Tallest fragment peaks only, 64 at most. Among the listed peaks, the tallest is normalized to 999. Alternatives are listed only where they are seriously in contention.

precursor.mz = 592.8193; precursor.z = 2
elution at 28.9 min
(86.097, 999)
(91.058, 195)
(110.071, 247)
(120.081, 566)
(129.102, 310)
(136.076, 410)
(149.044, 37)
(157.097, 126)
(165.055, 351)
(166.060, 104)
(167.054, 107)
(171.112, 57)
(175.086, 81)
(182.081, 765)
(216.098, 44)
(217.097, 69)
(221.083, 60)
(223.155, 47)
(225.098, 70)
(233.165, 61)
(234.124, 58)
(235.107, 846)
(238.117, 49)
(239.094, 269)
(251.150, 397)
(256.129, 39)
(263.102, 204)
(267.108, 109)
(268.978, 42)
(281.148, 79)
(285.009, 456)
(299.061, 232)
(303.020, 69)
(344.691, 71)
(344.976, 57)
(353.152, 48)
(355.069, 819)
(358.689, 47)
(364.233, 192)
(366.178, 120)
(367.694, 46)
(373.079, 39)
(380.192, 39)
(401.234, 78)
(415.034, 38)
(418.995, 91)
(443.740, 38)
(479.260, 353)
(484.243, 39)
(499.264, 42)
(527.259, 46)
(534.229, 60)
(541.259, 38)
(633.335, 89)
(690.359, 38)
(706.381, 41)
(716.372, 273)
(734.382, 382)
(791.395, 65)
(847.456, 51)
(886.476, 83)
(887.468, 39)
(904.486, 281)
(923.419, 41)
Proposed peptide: IHIDPGTIGVY (very strong, 99%)
Mass error: +0.3 ppm | Share of listed intensity explained: 49% | Bond coverage: 7 of 10 | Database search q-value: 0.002 | Protein match: Fibrocystin (PKHD1, P08F94) | Location: 2844-2854 | Taxon: Homo sapiens | Neutral mass: 1183.624 Da
Fragment assignments:
  86.097 immonium L/I
  182.081 y1
  136.076 immonium Y
  251.150 b2
  734.382 b7
  479.260 b4
  129.102 int GV-CO
  904.486 b9
  716.372 b7-H2O
  110.071 immonium H
  364.233 b3
  157.097 int GV
  366.178 int HID
  633.335 b6
  886.476 b9-H2O
  281.148 y2
  171.112 int IG
  238.117 int PGT-H2O
  358.689 b7-H2O^2+
  223.155 a2
  367.694 b7^2+
  706.381 y7
  256.129 int PGT
  443.740 b9-H2O^2+

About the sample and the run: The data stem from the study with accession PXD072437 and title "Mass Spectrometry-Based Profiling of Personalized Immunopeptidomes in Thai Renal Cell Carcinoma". Sample organism: Homo sapiens. Experimental condition: material: kidney tumour tissue; clinical group: renal cell carcinoma; extract: HLA class I immunopeptides (W6/32 immunoprecipitation); fraction: 4. The spectra come from peptides that were not subjected to protease digestion. The measurements were made on Q Exactive HF.